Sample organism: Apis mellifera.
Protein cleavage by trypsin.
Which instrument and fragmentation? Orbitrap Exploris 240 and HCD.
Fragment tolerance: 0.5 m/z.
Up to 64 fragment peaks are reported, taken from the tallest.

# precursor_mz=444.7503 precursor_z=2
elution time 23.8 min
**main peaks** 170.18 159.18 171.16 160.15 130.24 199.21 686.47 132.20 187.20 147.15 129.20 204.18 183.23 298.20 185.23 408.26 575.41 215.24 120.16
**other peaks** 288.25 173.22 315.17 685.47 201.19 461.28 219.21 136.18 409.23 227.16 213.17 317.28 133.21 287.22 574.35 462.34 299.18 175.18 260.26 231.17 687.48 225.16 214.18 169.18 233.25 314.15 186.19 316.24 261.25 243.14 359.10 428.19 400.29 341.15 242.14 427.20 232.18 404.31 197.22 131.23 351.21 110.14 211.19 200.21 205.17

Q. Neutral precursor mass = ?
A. A neutral mass of 887.486 Da follows from (m/z − 1.00728) × 2.

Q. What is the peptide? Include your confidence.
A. WQLGSGLK
Match confidence: 0.99

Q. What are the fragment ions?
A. y1-H2O at 129.20; y1 at 147.15; y2-H2O at 242.14; y2 at 260.26; a2 at 287.22; b2-NH3 at 298.20; b2 at 315.17; y3 at 317.28; a3 at 400.29; y4 at 404.31; b3 at 428.19; y5 at 461.28; y6 at 574.35

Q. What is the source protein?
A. Microsomal triglyceride transfer protein large subunit (551250, A0A7M7R9P8), residues 39 to 46.